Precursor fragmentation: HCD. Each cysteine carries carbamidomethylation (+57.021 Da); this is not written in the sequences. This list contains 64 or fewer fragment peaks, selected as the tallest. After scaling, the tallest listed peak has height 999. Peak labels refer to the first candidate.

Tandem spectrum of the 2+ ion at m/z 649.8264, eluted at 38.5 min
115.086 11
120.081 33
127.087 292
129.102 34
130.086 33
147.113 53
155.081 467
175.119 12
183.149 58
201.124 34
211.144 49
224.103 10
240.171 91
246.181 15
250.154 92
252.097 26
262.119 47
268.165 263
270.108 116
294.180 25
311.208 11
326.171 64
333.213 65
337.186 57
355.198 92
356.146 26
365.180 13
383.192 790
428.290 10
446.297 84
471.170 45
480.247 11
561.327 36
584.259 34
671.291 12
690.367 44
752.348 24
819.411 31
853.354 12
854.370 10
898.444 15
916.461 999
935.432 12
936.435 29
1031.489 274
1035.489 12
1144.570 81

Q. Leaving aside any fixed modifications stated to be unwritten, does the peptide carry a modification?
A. No modifications to list.

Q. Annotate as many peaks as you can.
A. 147.113 y1 +K, 246.181 y2 +V, 333.213 y3 +S, 446.297 y4 +L, 561.327 y5 +D, 690.367 y6 +E, 819.411 y7 +E, 916.461 y8 +P, 1031.489 y9 +D, 1144.570 y10 +L, 155.081 b2 +GP, 268.165 b3 +L, 383.192 b4 +D, 480.247 b5 +P, 853.354 b8 +EED, 129.102 y1-H2O, 130.086 y1-NH3, 428.290 y4-H2O, 898.444 y8-H2O, 250.154 b3-H2O, 365.180 b4-H2O, 127.087 a2, 240.171 a3, 355.198 a4, 183.149 internal PL-CO, 201.124 internal LS, 211.144 internal PL, 326.171 internal PLD, 356.146 internal PEE, 471.170 internal DPEE, 584.259 internal PEEDL, 671.291 internal PEEDLS

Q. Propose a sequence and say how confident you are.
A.
* GPLDPEEDLSVK [99%]

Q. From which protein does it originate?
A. Protocadherin-12 (PCDH12, Q9NPG4), residues 1017 to 1028.

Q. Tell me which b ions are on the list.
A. b2, b3, b4, b5 and b8.

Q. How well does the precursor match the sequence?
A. With a calculated m/z of 649.8274, the error comes to -1.5 ppm.

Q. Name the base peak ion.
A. Assignment for m/z 916.461: y8, i.e. the last 8 residues (PEEDLSVK), charge 1+.